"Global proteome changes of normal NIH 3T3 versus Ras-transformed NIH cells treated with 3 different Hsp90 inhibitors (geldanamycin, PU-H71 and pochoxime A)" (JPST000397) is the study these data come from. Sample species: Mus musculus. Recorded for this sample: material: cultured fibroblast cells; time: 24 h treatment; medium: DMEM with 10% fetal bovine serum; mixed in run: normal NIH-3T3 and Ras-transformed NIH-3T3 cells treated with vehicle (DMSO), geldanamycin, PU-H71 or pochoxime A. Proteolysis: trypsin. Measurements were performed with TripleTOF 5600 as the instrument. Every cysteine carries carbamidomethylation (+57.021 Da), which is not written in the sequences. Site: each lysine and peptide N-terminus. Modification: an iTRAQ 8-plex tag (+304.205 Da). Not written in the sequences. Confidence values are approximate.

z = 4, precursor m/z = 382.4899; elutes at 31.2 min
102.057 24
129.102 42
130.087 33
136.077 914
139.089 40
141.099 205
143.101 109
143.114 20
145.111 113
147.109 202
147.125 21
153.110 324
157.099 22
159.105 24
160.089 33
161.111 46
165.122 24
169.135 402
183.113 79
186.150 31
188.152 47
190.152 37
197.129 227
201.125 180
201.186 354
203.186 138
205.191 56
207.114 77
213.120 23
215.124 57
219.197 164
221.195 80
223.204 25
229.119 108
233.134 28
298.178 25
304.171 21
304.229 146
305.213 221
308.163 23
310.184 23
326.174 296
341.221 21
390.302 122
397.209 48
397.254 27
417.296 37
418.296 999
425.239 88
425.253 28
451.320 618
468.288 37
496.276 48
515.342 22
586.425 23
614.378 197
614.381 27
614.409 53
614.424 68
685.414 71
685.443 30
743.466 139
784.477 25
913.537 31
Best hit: LPVEVAYK
How sure: almost certain
PTMs: only the fixed ones
Monoisotopic mass: 1525.9329 Da
Matched intensity: 48%
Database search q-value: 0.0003
Source protein: Plectin (Plec, Q9QXS1)
Position in protein: 4205-4212
Taxon: Mus musculus
Neutral mass: 1525.930 Da
Marked peaks: 451.320 y1, 614.381 y2, 685.414 y3, 784.477 y4, 913.537 y5, 418.296 b1, 515.342 b2, 614.424 b3, 743.466 b4, 390.302 a1, 586.425 a3, 308.163 int. PVE-H2O, 326.174 int. PVE, 425.239 int. PVEV, 496.276 int. PVEVA, 102.057 imm. E, 136.077 imm. Y, 305.213 tag ion